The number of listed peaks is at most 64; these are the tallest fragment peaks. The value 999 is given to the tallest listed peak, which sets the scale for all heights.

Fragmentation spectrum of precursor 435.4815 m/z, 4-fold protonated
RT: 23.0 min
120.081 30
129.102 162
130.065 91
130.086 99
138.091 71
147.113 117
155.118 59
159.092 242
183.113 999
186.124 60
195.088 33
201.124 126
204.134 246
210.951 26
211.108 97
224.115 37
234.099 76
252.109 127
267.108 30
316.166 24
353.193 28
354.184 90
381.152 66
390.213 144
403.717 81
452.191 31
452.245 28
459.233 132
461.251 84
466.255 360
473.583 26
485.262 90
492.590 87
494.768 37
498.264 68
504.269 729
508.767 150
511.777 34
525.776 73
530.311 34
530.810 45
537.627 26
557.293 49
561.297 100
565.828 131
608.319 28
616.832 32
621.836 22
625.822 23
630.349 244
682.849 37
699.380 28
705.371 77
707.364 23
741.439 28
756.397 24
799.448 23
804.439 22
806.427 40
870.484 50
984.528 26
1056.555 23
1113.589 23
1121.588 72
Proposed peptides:
1. EVGGHEAVRVPFAWGK - high
Chemical formula: C80H119N23O21
Precursor mass error: +1.0 ppm
Share of listed intensity explained: 60%
Backbone bonds with an ion: 13 of 15
Source protein: Periplasmic protein (CCNA_03156, A0A0H3CCI1)
Protein positions: 135-150
Species: Caulobacter vibrioides
Order not shown by the fragments: E1-V2, V8-R9
Identified fragments:
504.269 y14 3+
466.255 y12 3+
204.134 y2
630.349 y11 2+
159.092 imm(W)
129.102 y1-H2O
508.767 b10-H2O 2+
390.213 y3
459.233 b9-H2O 2+
565.828 y10 2+
252.109 int. GGH
201.124 a2
147.113 y1
130.086 y1-NH3
211.108 b2-H2O
485.262 y13 3+
461.251 y4
705.371 y6
381.152 int. GGHE
186.124 y2-H2O
557.293 b11-H2O 2+
530.311 y9 2+
195.088 int. GH
120.081 imm(F)
267.108 int. HE
608.319 y5
353.193 y6 2+
316.166 int. PFA
1113.589 b11-H2O
621.836 y11-NH3 2+
804.439 y7

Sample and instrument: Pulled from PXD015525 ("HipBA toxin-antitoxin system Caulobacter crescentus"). Origin (species): Caulobacter vibrioides NA1000. Experimental condition: strain: NA1000; material: cells; genotype: wild type; time: exponential phase; medium: PYE; extract: SCX fraction, IMAC phosphopeptide enrichment. Cleavage enzyme: trypsin. Measured on Q Exactive (HCD).